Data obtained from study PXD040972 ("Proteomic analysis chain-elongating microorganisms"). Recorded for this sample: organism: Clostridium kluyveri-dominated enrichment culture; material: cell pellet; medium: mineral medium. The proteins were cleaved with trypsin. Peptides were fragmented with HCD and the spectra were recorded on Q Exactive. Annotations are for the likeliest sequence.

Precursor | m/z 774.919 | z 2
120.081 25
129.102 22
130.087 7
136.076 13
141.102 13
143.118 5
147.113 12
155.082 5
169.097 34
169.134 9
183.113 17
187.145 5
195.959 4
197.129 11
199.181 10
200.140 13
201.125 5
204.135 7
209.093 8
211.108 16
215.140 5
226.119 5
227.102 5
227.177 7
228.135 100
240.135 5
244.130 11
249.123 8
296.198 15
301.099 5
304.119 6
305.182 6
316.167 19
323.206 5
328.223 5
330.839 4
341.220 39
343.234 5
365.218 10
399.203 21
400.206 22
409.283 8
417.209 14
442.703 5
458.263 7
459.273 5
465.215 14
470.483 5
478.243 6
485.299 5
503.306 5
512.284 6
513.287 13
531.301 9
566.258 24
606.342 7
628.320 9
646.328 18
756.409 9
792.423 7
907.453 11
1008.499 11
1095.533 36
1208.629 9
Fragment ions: 147.113 is y_1 +K, 204.135 is y_2 +G, 305.182 is y_3 +T, 465.215 is y_4 +C[Carbamidomethyl], 566.258 is y_5 +T, 792.423 is y_7 +LI, 907.453 is y_8 +D, 1008.499 is y_9 +T, 1095.533 is y_10 +S, 1208.629 is y_11 +L, 228.135 is b_2 +LN, 341.220 is b_3 +L, 129.102 is y_1-H2O, 130.087 is y_1-NH3, 211.108 is b_2-NH3, 323.206 is b_3-H2O, 200.140 is a_2, 328.223 is internal LIT
Matches:
1. LNLLSTDLITC[Carbamidomethyl]TGK - 99%
Chemical formula: C66H117N17O23S; Calculated monoisotopic mass: 1547.8229 Da; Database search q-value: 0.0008; Precursor neutral mass: 1547.823 Da; Order not shown by the fragments: L1-N2